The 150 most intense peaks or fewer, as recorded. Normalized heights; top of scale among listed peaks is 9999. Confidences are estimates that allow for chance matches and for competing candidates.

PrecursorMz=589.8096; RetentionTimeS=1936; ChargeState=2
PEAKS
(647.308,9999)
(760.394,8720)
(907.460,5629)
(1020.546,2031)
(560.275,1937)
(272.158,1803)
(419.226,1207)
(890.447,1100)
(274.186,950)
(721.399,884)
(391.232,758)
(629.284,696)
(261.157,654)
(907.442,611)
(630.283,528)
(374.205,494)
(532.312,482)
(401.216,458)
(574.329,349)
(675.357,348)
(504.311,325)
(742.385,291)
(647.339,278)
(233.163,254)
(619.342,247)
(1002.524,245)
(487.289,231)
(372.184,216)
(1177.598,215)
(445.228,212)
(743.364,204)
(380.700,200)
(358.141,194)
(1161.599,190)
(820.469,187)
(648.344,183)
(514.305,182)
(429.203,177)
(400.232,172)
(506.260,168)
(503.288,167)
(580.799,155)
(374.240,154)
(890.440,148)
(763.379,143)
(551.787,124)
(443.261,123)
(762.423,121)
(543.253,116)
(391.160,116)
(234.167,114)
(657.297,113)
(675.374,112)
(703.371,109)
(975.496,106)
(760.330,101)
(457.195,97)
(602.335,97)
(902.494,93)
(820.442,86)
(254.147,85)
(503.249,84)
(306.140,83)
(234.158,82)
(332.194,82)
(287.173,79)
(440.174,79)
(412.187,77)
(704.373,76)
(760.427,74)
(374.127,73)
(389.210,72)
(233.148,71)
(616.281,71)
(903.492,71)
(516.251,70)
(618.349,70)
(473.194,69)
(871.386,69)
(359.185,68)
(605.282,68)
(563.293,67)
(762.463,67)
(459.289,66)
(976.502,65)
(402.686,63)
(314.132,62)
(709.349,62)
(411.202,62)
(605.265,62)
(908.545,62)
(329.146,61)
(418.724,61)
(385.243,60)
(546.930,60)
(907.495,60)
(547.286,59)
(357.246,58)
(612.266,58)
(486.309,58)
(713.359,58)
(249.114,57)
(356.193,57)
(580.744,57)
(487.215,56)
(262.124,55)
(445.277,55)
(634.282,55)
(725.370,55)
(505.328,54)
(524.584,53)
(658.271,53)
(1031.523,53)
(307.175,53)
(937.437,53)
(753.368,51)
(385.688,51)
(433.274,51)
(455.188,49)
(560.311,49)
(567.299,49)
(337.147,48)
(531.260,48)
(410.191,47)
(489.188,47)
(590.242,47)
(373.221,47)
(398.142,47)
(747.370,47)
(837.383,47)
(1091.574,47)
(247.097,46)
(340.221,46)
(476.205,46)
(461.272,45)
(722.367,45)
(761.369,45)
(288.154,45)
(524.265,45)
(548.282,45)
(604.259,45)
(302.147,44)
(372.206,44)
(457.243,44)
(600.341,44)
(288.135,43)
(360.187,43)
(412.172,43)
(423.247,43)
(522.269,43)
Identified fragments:
y2+ 274.186
y3+ 389.210
y5+ 560.275
y6+ 647.308
y7+ 760.394
y7++ 380.700
y8+ 907.460
y9+ 1020.546
y10+ 1091.574
b3+ 272.158
b4+ 419.226
b5+ 532.312
b6+ 619.342
y3-NH3+ 372.184
y5-NH3+ 543.253
y7-H2O+ 742.385
y7-NH3+ 743.364
y8-NH3+ 890.440
y8-H2O++ 445.228
b3-H2O+ 254.147
b4-H2O+ 401.216
b5-H2O+ 514.305
a4+ 391.232
precursor-H2O++ 580.799
int(LF-CO) 233.163
int(LF) 261.157
int(ALF) 332.194
int(SNGD) 374.127
int(LFL) 374.240
int(ALFL) 445.277
int(LFLS) 461.272
Leading candidate: SALFLSNGDVR
Conf.: almost certain
Close rivals: none close
Calculated mass: 1177.6091 Da | Precursor mass error: -3.8 ppm | Explained intensity: 73% | From protein: TonB-dependent receptor (CCNA_02910, A0A0H3CBS1) | Organism: Caulobacter vibrioides | Stretches of unproven order: N7-G8, V10-R11

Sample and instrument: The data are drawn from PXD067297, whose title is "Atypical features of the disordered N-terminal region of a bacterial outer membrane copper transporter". The sample was taken from Caulobacter vibrioides NA1000. Sample details: strain: NA1000; medium: PYE. Proteins were subjected to digestion with trypsin. Acquisition instrument: timsTOF Pro.